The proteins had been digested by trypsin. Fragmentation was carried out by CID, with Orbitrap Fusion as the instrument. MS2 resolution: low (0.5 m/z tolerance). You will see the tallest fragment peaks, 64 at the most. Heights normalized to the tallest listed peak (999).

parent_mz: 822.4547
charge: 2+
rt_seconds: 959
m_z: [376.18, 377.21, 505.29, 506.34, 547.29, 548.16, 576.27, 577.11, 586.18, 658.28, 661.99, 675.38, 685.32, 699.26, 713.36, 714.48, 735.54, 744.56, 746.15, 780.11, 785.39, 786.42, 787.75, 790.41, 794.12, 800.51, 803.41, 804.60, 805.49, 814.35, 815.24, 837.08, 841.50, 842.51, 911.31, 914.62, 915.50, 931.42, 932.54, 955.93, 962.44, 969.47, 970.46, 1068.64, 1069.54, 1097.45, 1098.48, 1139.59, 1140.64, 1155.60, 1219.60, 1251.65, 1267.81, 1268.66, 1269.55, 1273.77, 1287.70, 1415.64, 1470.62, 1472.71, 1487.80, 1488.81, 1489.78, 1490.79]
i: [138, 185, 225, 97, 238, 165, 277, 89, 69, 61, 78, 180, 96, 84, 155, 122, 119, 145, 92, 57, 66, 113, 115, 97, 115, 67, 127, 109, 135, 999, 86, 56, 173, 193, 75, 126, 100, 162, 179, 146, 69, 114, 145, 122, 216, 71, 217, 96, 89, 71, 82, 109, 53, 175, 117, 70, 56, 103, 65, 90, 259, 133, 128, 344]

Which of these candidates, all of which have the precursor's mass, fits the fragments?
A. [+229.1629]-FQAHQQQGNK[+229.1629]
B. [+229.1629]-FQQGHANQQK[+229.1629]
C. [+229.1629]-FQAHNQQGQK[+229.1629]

A

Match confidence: 99%
Marked peaks:
  376.18 y1
  547.29 y3
  675.38 y4
  803.41 y5
  931.42 y6
  1068.64 y7
  1139.59 y8
  1267.81 y9
  377.21 b1
  505.29 b2
  576.27 b3
  713.36 b4
  841.50 b5
  969.47 b6
  1097.45 b7
  1268.66 b9
  658.28 y4-17
  785.39 y5-18
  786.42 y5-17
  1251.65 b9-17
  685.32 a4
  1069.54 a7
  814.35 prec-17^2
  506.34 b2 isotope
  577.11 b3 isotope
  1269.55 b9 isotope